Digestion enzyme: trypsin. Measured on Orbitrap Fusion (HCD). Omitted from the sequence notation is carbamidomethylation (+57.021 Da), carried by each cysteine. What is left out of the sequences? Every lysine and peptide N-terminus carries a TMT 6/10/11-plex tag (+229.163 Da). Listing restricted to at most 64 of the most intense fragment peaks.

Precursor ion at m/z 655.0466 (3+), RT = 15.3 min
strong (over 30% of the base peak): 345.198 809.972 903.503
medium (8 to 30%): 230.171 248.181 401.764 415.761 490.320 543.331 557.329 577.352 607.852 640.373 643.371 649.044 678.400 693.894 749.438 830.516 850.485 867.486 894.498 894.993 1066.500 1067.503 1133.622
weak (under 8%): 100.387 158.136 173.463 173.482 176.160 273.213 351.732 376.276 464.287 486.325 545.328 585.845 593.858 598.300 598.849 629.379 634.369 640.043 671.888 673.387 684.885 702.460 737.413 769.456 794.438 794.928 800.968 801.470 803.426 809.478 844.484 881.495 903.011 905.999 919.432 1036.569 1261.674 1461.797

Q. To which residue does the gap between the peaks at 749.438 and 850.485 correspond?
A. Observed 101.047, residue mass 101.048, matched to threonine (T).

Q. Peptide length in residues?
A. Length: 11 residues.

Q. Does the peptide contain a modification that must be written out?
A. Yes, list deamidation on N1.

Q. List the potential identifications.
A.
#1 N[+0.9840]KQPWTATSNK (prob. 99%)

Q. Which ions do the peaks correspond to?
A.
809.972,y_10++
345.198,b_1
850.485,y_6
230.171,tag ion
749.438,y_5
557.329,b_5++
678.400,y_4
607.852,b_6++
649.044,p-H2O+++
577.352,y_3
643.371,b_7++
415.761,b_3++
1133.622,y_8
693.894,b_8++
830.516,b_3
490.320,y_2
376.276,y_1
598.849,b_6-H2O++
464.287,b_4++
486.325,internal KQ
351.732,b_2++
1036.569,y_7
634.369,b_7-H2O++
702.460,b_2
737.413,b_9++
794.438,b_10++
801.470,y_10-H2O++ iso1
684.885,b_8-H2O++
1261.674,y_9
800.968,y_10-H2O++
769.456,internal KQPW

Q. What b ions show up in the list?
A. b1, b2, b3, b4, b5, b6, b7, b8, b9 and b10.

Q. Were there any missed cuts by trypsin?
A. 1, located after K2.

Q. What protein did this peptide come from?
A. FAS1 domain-containing protein (CHLRE_09g394200v5, A0A2K3DDA0), residues 52 to 62.